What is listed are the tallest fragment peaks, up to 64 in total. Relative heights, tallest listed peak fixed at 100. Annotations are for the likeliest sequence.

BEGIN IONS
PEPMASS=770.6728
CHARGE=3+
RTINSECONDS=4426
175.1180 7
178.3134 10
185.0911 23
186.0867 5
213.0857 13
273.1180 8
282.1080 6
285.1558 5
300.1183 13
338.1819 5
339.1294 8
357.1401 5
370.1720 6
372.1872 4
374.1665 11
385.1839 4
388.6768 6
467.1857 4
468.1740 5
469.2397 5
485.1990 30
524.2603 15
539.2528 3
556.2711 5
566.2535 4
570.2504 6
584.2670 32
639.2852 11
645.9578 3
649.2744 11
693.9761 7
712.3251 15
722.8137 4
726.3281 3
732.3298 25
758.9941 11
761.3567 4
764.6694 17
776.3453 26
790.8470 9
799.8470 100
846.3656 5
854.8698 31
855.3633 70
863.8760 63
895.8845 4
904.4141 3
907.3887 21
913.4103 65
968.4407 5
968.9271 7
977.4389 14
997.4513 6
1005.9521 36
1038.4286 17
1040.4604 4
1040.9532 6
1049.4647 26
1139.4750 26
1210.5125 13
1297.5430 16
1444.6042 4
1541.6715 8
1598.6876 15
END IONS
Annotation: y1 +R = 175.1180, y2 +Y = 338.1819, y3 +W = 524.2603, y4 +D = 639.2852, y5 +H = 776.3453, y5++ = 388.6768, y6 +M = 907.3887, y7 +M = 1038.4286, y8 +T = 1139.4750, y9 +A = 1210.5125, y10 +S = 1297.5430, y10++ = 649.2744, y11 +F = 1444.6042, y11++ = 722.8137, y12 +P = 1541.6715, y13 +G = 1598.6876, y13++ = 799.8470, y14++ +Q = 863.8760, y15++ +V = 913.4103, y16++ +Q = 977.4389, y17++ +G = 1005.9521, y18++ +S = 1049.4647, y19+++ +P = 732.3298, b2 +DP = 213.0857, b3 +S = 300.1183, b4 +G = 357.1401, b5 +Q = 485.1990, b6 +V = 584.2670, b7 +Q = 712.3251, y13-H2O++ = 790.8470, y14-H2O++ = 854.8698, y14-NH3++ = 855.3633, y16-H2O++ = 968.4407, y16-NH3++ = 968.9271, y18-H2O++ = 1040.4604, y18-NH3++ = 1040.9532, b3-H2O = 282.1080, b4-H2O = 339.1294, b5-H2O = 467.1857, b5-NH3 = 468.1740, b6-H2O = 566.2535, a2 = 185.0911, a6 = 556.2711, precursor-H2O+++ = 764.6694, int. GQ = 186.0867, int. SGQ = 273.1180, int. GQV = 285.1558, int. PSGQ = 370.1720, int. SGQV = 372.1872, int. PSGQV = 469.2397
Rank 1: DPSGQVQGPFSATMMHDWYR
Probability correct: 99%
Formula: C101H144N28O31S2; Monoisotopic mass: 2308.9994 Da; Mass error: -1.2 ppm; Share of listed intensity explained: 92%; Neutral mass: 2308.997 Da; Order not fixed by the main ion series: none

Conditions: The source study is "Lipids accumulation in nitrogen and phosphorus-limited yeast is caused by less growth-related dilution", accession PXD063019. Organisms in this study: Yarrowia lipolytica and Rhodotorula toruloides. Conditions of this sample: strain: IFO0880; material: cells; method: label-free data-dependent acquisition, Orbitrap Fusion Lumos. The protease here was trypsin. MS/MS fragmentation: HCD.